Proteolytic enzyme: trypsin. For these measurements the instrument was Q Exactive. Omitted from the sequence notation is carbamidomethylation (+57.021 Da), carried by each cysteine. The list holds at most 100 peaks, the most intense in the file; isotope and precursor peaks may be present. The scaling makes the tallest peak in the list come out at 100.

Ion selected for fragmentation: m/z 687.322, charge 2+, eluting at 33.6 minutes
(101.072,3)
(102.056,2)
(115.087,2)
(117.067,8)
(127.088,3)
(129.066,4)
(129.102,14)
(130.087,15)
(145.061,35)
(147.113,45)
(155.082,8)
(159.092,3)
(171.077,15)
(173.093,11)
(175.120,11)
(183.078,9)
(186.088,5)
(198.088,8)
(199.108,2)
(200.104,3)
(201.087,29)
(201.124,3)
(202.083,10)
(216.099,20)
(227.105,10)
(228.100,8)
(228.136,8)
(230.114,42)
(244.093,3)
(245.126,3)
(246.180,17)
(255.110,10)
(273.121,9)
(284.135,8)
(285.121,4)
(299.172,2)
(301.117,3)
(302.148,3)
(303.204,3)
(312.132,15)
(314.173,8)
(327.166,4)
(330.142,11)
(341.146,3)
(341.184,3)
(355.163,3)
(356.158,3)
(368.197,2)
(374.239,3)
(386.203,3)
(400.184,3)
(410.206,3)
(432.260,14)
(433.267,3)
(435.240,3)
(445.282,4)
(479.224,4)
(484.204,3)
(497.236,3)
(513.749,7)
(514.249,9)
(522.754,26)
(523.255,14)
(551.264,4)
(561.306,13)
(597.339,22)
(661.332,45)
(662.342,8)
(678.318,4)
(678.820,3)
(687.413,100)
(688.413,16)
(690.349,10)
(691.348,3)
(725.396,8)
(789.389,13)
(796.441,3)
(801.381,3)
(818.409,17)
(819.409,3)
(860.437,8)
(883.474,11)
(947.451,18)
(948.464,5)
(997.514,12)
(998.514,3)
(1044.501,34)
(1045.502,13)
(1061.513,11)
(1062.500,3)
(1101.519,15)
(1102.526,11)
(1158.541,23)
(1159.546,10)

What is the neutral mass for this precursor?
Evaluating 2 × (m/z − 1.00728) gives 1372.629 Da.

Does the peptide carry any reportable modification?
No.

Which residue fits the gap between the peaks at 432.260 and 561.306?
Measured gap 129.046 versus residue mass 129.043: a match to glutamate (E).

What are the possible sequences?
SGAGGPEQEEWVK [almost certain, 99%]

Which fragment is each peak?
101.07 → imm. Q
102.06 → imm. E
117.07 → a2+
127.09 → int. GP-CO
129.07 → int. GA
129.10 → y1-H2O+
130.09 → y1-NH3+
145.06 → b2+
147.11 → y1+
155.08 → int. GP
159.09 → imm. W
186.09 → int. GAG
198.09 → b3-H2O+
199.11 → int. PE-CO
216.10 → b3+
227.11 → int. PE
245.13 → a4+
246.18 → y2+
255.11 → b4-H2O+
273.12 → b4+
302.15 → a5+
312.13 → b5-H2O+
330.14 → b5+
341.15 → int. GGPE
355.16 → int. PEQ
432.26 → y3+
433.27 → y3+ isotope
484.20 → int. PEQE
513.75 → y8-H2O++
514.25 → y8-NH3++
522.75 → y8++
523.26 → y8++ isotope
551.26 → y9++
561.31 → y4+
678.32 → precursor-H2O++
678.82 → precursor-H2O++ isotope
690.35 → y5+
691.35 → y5+ isotope
801.38 → y6-NH3+
818.41 → y6+
819.41 → y6+ isotope
947.45 → y7+
1044.50 → y8+
1045.50 → y8+ isotope
1101.52 → y9+
1102.53 → y9+ isotope
1158.54 → y10+
1159.55 → y10+ isotope
Likely co-fragmented peptide: EALNSAQPELM[Oxidation]R, 2+, precursor 687.84. Ions: y1+ 175.12, b2+ 201.09, b3+ 314.17, y3+ 435.24, y5+ 661.33, y6+ 789.39, y7+ 860.44, y9+ 1061.51